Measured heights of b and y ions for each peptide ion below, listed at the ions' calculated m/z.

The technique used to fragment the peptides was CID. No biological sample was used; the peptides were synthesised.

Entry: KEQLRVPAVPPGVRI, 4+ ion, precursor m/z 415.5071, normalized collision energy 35
(271.176,10) y(5)++;(288.203,10) y(2)+;(319.703,1000) y(6)++;(373.561,140) b(10)+++
(405.912,20) b(11)+++;(444.293,20) y(4)+;(461.777,110) b(8)++;(511.311,980) b(9)++
(541.346,260) y(5)+;(559.838,30) b(10)++;(638.398,30) y(6)+

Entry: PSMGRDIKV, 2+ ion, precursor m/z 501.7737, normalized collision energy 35
(185.092,60) b(2)+;(246.181,100) y(2)+;(316.133,20) b(3)+;(322.645,10) b(6)++
(344.211,30) y(6)++;(359.265,280) y(3)+;(373.154,20) b(4)+;(379.187,20) b(7)++
(409.731,30) y(7)++;(443.234,1000) b(8)++;(453.247,70) y(8)++;(474.292,40) y(4)+
(529.255,20) b(5)+;(644.282,580) b(6)+;(687.415,70) y(6)+;(757.366,200) b(7)+
(818.455,70) y(7)+;(885.461,20) b(8)+;(905.487,50) y(8)+

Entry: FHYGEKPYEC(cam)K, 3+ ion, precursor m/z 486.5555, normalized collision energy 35
(285.135,380) b(2)+;(307.143,90) y(2)+;(348.655,190) y(5)++;(412.702,20) y(6)++
(430.208,20) b(7)++;(436.186,10) y(3)+;(448.198,80) b(3)+;(477.223,20) y(7)++
(505.734,70) y(8)++;(576.261,40) b(9)++;(587.266,1000) y(9)++;(599.249,30) y(4)+
(634.262,80) b(5)+;(656.277,90) b(10)++;(696.302,150) y(5)+;(762.357,50) b(6)+

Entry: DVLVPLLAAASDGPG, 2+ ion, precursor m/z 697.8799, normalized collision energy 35
(215.103,30) b(2)+;(230.114,10) y(3)+;(328.187,230) b(3)+;(345.140,20) y(4)+
(427.255,420) b(4)+;(432.173,50) y(5)+;(503.210,230) y(6)+;(524.308,20) b(5)+
(574.247,640) y(7)+;(637.392,50) b(6)+;(645.284,480) y(8)+;(750.476,440) b(7)+
(758.368,50) y(9)+;(821.513,740) b(8)+;(892.550,240) b(9)+;(963.587,100) b(10)+
(968.505,1000) y(11)+;(1050.619,30) b(11)+;(1067.573,50) y(12)+;(1222.668,40) b(13)+

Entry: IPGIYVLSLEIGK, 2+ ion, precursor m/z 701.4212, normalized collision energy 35
(204.134,10) y(2)+;(268.166,80) b(3)+;(317.218,50) y(3)+;(381.250,60) b(4)+
(446.261,60) y(4)+;(511.300,20) y(9)++;(544.313,40) b(5)+;(559.345,80) y(5)+
(643.381,110) b(6)+;(644.879,1000) y(12)++;(646.377,210) y(6)+;(756.465,40) b(7)+
(759.461,170) y(7)+;(843.497,40) b(8)+;(858.529,140) y(8)+;(956.582,30) b(9)+
(1021.593,410) y(9)+;(1085.624,80) b(10)+;(1134.677,30) y(10)+;(1191.698,140) y(11)+
(1198.708,40) b(11)+;(1288.751,30) y(12)+

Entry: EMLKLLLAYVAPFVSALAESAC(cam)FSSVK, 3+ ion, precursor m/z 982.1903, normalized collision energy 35
(333.213,250) y(3)+;(399.694,10) y(7)++;(420.245,140) y(4)+;(421.264,30) b(7)++
(502.269,20) b(4)+;(538.315,10) b(9)++;(567.314,150) y(5)+;(587.849,30) b(10)++
(599.792,10) y(11)++;(615.353,40) b(5)+;(623.367,30) b(11)++;(635.311,20) y(12)++
(671.894,10) b(12)++;(678.827,20) y(13)++;(727.344,600) y(6)+;(728.438,260) b(6)+
(745.428,40) b(13)++;(794.962,60) b(14)++;(798.381,560) y(7)+;(801.895,50) y(15)++
(838.478,50) b(15)++;(841.522,80) b(7)+;(850.422,100) y(16)++;(873.997,80) b(16)++
(885.413,550) y(8)+;(912.559,160) b(8)+;(930.539,260) b(17)++;(935.474,30) y(18)++
(966.057,170) b(18)++;(1014.456,530) y(9)+;(1030.579,170) b(19)++;(1052.525,90) y(20)++
(1074.095,130) b(20)++;(1075.622,160) b(9)+;(1085.493,470) y(10)+;(1109.067,120) y(21)++
(1165.609,20) y(22)++;(1174.690,210) b(10)+;(1189.629,120) b(22)++;(1198.577,220) y(11)+
(1222.151,50) y(23)++;(1245.728,250) b(11)+;(1263.163,310) b(23)++;(1269.614,90) y(12)+
(1306.679,1000) b(24)++;(1342.780,50) b(12)+;(1350.195,40) b(25)++;(1356.646,80) y(13)+
(1399.729,360) b(26)++;(1455.715,10) y(14)+;(1489.849,10) b(13)+;(1588.917,30) b(14)+
(1699.836,40) y(16)+;(1770.873,20) y(17)+

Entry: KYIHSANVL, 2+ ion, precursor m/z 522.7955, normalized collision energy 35
(231.170,30) y(2)+;(292.166,20) b(2)+;(345.213,10) y(3)+;(405.250,60) b(3)+
(407.714,100) b(7)++;(416.250,20) y(4)+;(457.248,1000) b(8)++;(458.748,30) y(8)++
(503.282,30) y(5)+;(542.309,100) b(4)+;(629.341,20) b(5)+;(640.341,100) y(6)+
(700.378,60) b(6)+;(753.425,20) y(7)+;(814.421,50) b(7)+;(913.489,60) b(8)+
(916.489,50) y(8)+

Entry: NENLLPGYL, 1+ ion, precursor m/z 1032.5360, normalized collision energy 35
(352.187,10) y(3)+;(358.136,50) b(3)+;(449.239,1000) y(4)+;(471.220,190) b(4)+
(562.324,260) y(5)+;(584.304,540) b(5)+;(675.408,40) y(6)+;(681.357,30) b(6)+
(738.378,260) b(7)+;(789.451,30) y(7)+;(901.441,840) b(8)+;(918.493,40) y(8)+

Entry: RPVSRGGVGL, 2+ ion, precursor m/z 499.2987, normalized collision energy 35
(189.123,122) y(2)+;(254.161,41) b(2)+;(298.685,82) b(5)++;(327.196,41) b(6)++
(353.230,61) b(3)+;(355.706,41) b(7)++;(405.241,61) b(8)++;(421.248,265) y(9)++
(433.751,592) b(9)++;(440.262,41) b(4)+;(596.363,41) b(5)+;(645.368,102) y(7)+
(744.436,102) y(8)+;(841.489,1000) y(9)+

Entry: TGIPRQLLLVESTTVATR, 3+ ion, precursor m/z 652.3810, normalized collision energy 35
(263.161,24) b(5)++;(272.160,24) b(3)+;(276.167,119) y(2)+;(327.190,24) b(6)++
(347.204,214) y(3)+;(369.213,48) b(4)+;(440.274,71) b(8)++;(446.272,214) y(4)+
(482.259,71) y(9)++;(496.816,238) b(9)++;(525.314,452) b(5)+;(546.350,333) b(10)++
(547.320,286) y(5)+;(595.343,71) y(11)++;(610.872,500) b(11)++;(648.367,71) y(6)+
(704.912,95) b(13)++;(715.914,24) y(13)++;(735.400,214) y(7)+;(755.435,262) b(14)++
(766.457,1000) b(7)+;(793.965,48) y(14)++;(804.970,190) b(15)++;(840.488,1000) b(16)++
(842.491,95) y(15)++;(864.442,357) y(8)+;(879.541,167) b(8)+;(891.012,95) b(17)++
(899.033,48) y(16)++;(927.544,48) y(17)++;(963.511,71) y(9)+;(992.625,71) b(9)+
(1076.595,71) y(10)+;(1091.693,48) b(10)+

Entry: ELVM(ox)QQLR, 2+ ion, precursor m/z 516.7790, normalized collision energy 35
(175.119,233) y(1)+;(243.134,133) b(2)+;(288.203,567) y(2)+;(342.202,67) b(3)+
(346.181,633) y(5)++;(395.716,1000) y(6)++;(416.262,400) y(3)+;(452.258,33) y(7)++
(489.238,100) b(4)+;(544.320,767) y(4)+;(691.356,700) y(5)+;(745.355,33) b(6)+
(790.424,233) y(6)+;(858.439,100) b(7)+

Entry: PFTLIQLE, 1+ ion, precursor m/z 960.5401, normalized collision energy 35
(346.176,70) b(3)+;(389.203,20) y(3)+;(459.260,220) b(4)+;(502.287,40) y(4)+
(572.344,380) b(5)+;(615.371,20) y(5)+;(700.403,530) b(6)+;(716.419,40) y(6)+
(813.487,1000) b(7)+;(863.487,30) y(7)+